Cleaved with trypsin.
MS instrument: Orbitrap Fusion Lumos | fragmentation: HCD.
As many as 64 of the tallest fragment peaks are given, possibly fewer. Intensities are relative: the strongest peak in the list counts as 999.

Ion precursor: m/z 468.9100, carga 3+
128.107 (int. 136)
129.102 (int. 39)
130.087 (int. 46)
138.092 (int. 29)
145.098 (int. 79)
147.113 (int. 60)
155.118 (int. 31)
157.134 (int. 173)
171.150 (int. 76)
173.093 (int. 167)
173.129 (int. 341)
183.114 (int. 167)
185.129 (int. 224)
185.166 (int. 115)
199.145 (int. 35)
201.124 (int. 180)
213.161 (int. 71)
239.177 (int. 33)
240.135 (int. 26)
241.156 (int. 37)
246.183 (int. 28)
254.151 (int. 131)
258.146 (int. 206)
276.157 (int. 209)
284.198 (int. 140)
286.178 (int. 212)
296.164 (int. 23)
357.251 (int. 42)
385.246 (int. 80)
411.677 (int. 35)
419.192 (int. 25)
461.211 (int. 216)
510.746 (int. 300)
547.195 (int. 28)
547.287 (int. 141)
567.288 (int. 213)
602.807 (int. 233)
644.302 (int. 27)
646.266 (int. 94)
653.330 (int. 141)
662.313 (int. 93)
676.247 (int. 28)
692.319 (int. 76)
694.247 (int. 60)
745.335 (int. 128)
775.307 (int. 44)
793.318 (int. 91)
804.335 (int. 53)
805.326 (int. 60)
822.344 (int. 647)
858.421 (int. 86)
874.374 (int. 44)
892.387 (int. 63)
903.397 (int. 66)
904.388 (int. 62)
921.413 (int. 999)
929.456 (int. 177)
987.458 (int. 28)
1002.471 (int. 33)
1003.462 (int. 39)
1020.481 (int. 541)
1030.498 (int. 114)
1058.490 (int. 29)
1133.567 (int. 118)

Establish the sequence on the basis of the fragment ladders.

Precursor m/z 468.9100 at 3+ works out to 1403.708 Da neutral mass.

y series read C-terminus first; origin at water plus a proton (19.018):
y1 147.113: +128.095 = K
y2 276.157: +129.044 = E
y4 547.287: +271.130 = a gap, perhaps D + R
y5 662.313: +115.026 = D
y6 822.344: +160.031 = C(+57.02)
y7 921.413: +99.069 = V
y8 1020.481: +99.068 = V
y9 1133.567: +113.086 = L/I
MH+ minus the last y ion: 271.15 = an unread stretch

The b series is read from the N-terminus and starts from a proton (1.007):
b2 201.124: +200.117 = a gap, perhaps L/I + S, or T + V
b4 385.246: +184.122 = a gap, perhaps A + L/I

The complement of y 1133.567 lies 71.03 from b 201.124: A

Partial sequence: {200.117}ALVVC(cam)D{271.130}EK. Mass does not tell L from I, so L stands for either.

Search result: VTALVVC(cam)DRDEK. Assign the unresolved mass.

- VT: calculated 200.116, observed 200.117
- RD: calculated 271.128, observed 271.130
Whole peptide: calculated 1403.708 Da, measured 1403.708.

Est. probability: 99%
Annotation: 921.41: y7; 822.34: y6; 1020.48: y8; 173.13: a2; 510.75: y8++; 602.81: y10++; 185.13: internal AL; 461.21: y7++; 567.29: y9++; 286.18: internal TAL; 276.16: y2; 258.15: y2-H2O; 201.12: b2; 157.13: internal AL-CO; 173.09: internal TA; 183.11: b2-H2O; 653.33: y11++; 547.29: y4; 284.20: internal ALV; 254.15: b3-H2O; 1133.57: y9; 185.17: internal LV-CO; 662.31: y5; 385.25: b4; 145.10: internal TA-CO; 171.15: internal VV-CO; 213.16: internal LV; 903.40: y7-H2O; 904.39: y7-NH3; 805.33: y6-NH3; 147.11: y1; 804.34: y6-H2O; 130.09: y1-NH3; 357.25: a4; 129.10: y1-H2O; 1003.46: y8-NH3; 411.68: y6++; 199.15: internal VV; 1002.47: y8-H2O; 547.20: internal C(cam)DRD; 644.30: y5-H2O